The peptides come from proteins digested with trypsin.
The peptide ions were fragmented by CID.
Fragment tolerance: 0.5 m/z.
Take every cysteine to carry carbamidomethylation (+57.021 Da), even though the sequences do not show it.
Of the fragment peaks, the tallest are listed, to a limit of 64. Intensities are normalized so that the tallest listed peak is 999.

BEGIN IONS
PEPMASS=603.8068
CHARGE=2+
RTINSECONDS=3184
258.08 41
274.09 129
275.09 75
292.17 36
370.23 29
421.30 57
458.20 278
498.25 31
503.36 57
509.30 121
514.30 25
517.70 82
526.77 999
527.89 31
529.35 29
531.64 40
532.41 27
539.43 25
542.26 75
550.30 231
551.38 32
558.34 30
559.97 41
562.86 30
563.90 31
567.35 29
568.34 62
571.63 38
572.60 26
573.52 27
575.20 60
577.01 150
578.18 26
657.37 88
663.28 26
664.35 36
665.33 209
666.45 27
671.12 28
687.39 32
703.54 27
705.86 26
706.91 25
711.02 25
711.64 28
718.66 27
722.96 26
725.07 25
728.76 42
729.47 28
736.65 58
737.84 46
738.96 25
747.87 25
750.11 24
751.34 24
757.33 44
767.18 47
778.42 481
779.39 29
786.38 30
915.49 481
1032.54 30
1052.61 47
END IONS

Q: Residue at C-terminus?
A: That is arginine (R).

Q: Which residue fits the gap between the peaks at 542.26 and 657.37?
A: The gap amounts to 115.11; the matching residue is aspartate (D) at residue mass 115.03.

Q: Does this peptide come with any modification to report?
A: The answer is no.

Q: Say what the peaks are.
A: 274.09 is b3-H2O, 292.17 is b3, 421.30 is y3, 458.20 is y7++, 514.30 is a5, 517.70 is y8-H2O++, 526.77 is y8++, 542.26 is b5, 550.30 is y4, 551.38 is y4 iso1, 657.37 is b6, 665.33 is y5, 666.45 is y5 iso1, 778.42 is y6, 779.39 is y6 iso1, 786.38 is b7, 915.49 is y7, 1032.54 is b9, 1052.61 is y8

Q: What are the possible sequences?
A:
#1 GPHHLDEFVR, near certain

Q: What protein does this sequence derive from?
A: Voltage-dependent R-type calcium channel subunit alpha-1E (Cacna1e, Q61290, Mus musculus), residues 1740 to 1749; the same sequence is also encoded elsewhere (other genes: 1).

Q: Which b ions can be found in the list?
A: b3, b5, b6, b7 and b9.

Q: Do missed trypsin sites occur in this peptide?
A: No missed cleavages.